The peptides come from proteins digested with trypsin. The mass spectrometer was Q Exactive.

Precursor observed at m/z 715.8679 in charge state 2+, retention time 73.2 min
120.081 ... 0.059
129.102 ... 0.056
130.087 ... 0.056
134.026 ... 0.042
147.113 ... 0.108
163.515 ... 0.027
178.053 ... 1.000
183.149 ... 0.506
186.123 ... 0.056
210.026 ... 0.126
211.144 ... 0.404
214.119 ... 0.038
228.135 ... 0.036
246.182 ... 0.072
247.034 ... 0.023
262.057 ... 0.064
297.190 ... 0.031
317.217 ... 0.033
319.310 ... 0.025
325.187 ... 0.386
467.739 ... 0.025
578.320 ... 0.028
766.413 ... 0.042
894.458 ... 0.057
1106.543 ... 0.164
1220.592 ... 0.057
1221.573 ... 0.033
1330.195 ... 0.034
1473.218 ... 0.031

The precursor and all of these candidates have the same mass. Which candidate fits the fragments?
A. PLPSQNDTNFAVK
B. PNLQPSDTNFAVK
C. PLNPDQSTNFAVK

Candidate C. Matches (b and y ions) = 6 for A, 6 for B and 10 for C.

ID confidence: very high
Fragment assignments: 147.113 y1 | 246.182 y2 | 317.217 y3 | 578.320 y5 | 766.413 y7 | 894.458 y8 | 1106.543 y10 | 1220.592 y11 | 211.144 b2 | 325.187 b3 | 129.102 y1-H2O | 130.087 y1-NH3 | 183.149 a2 | 297.190 a3 | 228.135 int LN | 120.081 imm F